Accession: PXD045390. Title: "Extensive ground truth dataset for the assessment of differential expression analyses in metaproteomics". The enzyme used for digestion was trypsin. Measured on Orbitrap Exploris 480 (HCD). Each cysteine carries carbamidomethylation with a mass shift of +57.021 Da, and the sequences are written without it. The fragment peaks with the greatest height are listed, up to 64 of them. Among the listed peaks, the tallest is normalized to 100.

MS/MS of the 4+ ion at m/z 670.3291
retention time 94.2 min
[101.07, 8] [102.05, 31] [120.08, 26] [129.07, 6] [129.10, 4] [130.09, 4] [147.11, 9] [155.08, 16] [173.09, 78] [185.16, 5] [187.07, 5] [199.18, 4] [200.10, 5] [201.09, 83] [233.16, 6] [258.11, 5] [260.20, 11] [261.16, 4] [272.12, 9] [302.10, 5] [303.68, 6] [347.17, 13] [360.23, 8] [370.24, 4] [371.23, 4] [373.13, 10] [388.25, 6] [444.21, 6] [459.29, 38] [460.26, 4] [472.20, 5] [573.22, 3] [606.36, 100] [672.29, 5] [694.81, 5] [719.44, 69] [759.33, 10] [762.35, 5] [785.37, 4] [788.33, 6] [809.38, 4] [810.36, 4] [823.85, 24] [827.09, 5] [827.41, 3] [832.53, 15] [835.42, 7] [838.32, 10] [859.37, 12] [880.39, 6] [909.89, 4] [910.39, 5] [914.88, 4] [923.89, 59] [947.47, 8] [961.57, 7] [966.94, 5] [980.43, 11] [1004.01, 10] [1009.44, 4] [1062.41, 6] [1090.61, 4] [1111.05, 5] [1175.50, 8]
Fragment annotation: 147.11 (y1+ +K), 260.20 (y2+ +I), 388.25 (y3+ +Q), 459.29 (y4+ +A), 606.36 (y5+ +F), 303.68 (y5++), 719.44 (y6+ +L), 360.23 (y6++), 832.53 (y7+ +I), 961.57 (y8+ +E), 1090.61 (y9+ +E), 835.42 (y14++), 947.47 (y16++ +SH), 1004.01 (y17++ +L), 1111.05 (y19++ +DV), 201.09 (b2+ +AE), 272.12 (b3+ +A), 573.22 (b6+ +GED), 672.29 (b7+ +V), 785.37 (b8+ +L), 444.21 (b13+++), 859.37 (b16++ +EEE), 923.89 (b17++ +E), 980.43 (b18++ +I), 129.10 (y1-H2O+), 130.09 (y1-NH3+), 370.24 (y3-H2O+), 371.23 (y3-NH3+), 914.88 (b17-H2O++), 173.09 (a2+), 129.07 (internal-AG), 187.07 (internal-GE), 200.10 (internal-AQ), 233.16 (internal-LF-CO), 258.11 (internal-EAG), 261.16 (internal-LF), 302.10 (internal-GED), 347.17 (internal-FAQ), 460.26 (internal-LFAQ), 101.07 (imm Q), 102.05 (imm E), 120.08 (imm F)
Candidates, best first:
1. AEAGEDVLSHPHSEEEEILFAQIK (99%)
PTMs: none | Theoretical neutral mass: 2677.2871 Da | Bonds covered: 17 of 23 | Precursor neutral mass: 2677.287 Da | Order taken from the database: A1-E2, G4-E5, S9-H10, P11-S13